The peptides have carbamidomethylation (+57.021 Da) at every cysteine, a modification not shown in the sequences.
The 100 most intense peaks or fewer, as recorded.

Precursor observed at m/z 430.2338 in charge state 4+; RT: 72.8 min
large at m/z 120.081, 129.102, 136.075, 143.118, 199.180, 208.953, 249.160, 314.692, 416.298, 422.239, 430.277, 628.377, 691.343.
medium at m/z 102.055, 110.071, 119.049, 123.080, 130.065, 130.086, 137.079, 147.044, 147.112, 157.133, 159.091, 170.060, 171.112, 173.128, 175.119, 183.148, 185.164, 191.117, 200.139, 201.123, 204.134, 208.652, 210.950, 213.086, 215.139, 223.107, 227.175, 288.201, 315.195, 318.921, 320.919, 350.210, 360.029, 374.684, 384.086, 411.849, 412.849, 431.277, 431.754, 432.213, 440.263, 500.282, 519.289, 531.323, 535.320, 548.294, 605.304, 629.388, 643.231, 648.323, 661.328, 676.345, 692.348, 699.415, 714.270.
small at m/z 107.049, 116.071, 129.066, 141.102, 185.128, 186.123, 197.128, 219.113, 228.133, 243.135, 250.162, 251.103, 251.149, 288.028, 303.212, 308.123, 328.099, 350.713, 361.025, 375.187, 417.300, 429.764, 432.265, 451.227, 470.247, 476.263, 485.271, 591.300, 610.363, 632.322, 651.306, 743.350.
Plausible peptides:
1. YLNKEIEEAPDIRK [99%]
Chemical formula: C76H124N20O25
Cleavages seen: 7 of 13
Protein match: RNA polymerase II subunit A C-terminal domain phosphatase (CTDP1, Q9Y5B0)
Location: 611-624
Organism: Homo sapiens
Order taken from the database: Y1-K4, E5-E8
Labelled peaks: 147.112 y1, 303.212 y2, 416.298 y3, 208.652 y3++, 531.323 y4, 628.377 y5, 314.692 y5++, 699.415 y6, 350.210 y6++, 519.289 b4, 129.102 y1-H2O, 130.086 y1-NH3, 200.139 y3-NH3++, 610.363 y5-H2O, 470.247 y8-H2O++, 249.160 a2, 485.271 internal LNKE, 102.055 Imm-E, 136.075 Imm-Y, 137.079 Imm-Y isotope, 250.162 a2 isotope, 315.195 y5++ isotope, 350.713 y6++ isotope, 417.300 y3 isotope

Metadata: The sample material stems from Homo sapiens. Recorded for this sample: strain: primary erythroid progenitor (CFU-E) cells; material: whole cell lysate; clinical group: healthy donor; treatment: unstimulated, growth factor deprived; method: label-free LC-MS/MS, Q Exactive. Peptides were generated by digestion with trypsin. Fragmentation technique: HCD.